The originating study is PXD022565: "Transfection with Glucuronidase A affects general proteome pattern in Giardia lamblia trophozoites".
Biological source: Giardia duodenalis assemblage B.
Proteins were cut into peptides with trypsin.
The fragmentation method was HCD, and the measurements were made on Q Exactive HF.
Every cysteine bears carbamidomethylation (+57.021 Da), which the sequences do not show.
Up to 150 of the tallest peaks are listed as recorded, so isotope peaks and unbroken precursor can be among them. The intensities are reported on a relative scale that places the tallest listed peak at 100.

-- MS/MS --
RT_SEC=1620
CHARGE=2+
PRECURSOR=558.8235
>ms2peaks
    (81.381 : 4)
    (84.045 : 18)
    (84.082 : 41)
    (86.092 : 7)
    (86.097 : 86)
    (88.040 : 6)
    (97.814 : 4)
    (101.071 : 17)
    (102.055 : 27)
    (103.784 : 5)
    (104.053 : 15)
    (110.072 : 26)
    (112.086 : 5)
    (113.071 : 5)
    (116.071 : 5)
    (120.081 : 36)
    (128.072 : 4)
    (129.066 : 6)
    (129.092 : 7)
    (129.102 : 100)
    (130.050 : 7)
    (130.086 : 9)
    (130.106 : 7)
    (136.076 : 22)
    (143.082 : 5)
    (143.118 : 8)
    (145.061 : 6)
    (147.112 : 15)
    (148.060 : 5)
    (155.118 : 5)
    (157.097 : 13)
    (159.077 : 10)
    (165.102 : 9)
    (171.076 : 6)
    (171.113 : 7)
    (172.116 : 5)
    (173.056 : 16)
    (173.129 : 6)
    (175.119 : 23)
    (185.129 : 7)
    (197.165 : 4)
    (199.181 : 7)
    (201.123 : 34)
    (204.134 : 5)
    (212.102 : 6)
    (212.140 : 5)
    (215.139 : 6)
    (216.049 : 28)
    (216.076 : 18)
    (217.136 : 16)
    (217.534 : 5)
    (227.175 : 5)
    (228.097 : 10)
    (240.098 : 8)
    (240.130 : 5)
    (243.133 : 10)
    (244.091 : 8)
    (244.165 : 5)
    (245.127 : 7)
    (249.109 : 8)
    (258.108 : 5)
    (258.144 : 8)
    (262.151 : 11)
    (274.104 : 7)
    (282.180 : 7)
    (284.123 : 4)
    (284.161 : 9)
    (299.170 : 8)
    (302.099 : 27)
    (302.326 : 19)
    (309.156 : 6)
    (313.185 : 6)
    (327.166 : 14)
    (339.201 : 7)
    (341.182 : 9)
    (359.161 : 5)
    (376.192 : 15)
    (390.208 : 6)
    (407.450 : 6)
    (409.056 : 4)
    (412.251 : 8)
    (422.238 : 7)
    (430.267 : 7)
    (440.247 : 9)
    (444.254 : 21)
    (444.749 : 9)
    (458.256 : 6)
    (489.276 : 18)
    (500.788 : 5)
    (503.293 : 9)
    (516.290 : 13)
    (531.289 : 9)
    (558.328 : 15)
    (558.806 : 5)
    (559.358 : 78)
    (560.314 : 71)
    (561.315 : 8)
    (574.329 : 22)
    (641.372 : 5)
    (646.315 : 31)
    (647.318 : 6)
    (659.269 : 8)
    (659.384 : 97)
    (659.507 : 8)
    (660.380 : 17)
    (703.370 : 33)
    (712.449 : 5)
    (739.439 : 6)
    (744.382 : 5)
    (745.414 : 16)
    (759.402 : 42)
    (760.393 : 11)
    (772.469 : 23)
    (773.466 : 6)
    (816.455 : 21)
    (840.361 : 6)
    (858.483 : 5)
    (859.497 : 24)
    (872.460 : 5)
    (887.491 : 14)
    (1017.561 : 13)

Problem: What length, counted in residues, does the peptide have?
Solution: It has 11 residues.

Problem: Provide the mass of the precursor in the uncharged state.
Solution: 1115.632 Da, found by subtracting 1.00728 from the m/z and multiplying the difference by 2.

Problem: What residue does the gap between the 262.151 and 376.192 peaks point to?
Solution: Delta = 114.041; match: asparagine (N) (residue mass 114.043).

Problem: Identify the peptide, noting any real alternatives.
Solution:
1. VGTSIVAINSR (secure)

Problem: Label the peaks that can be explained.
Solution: 86.097 immonium L/I, 112.086 immonium R-NH3, 129.102 a2, 130.106 a2 13C, 157.097 b2, 175.119 y1, 240.130 b3-H2O, 245.127 y2-NH3, 258.144 b3, 262.151 y2, 299.170 int AIN, 327.166 b4-H2O, 359.161 y3-NH3, 376.192 y3, 430.267 a5, 440.247 b5-H2O, 458.256 b5, 489.276 y4, 641.372 y6-H2O, 659.384 y6, 772.469 y7, 773.466 y7 13C, 859.497 y8, 1017.561 y10
Apparently also in the isolation window: DGELEALQSR, charge 2, m/z 559.28; its peaks: 173.056 b2, 302.099 b3, 390.208 y3, 503.293 y4, 574.329 y5, 703.370 y6, 816.455 y7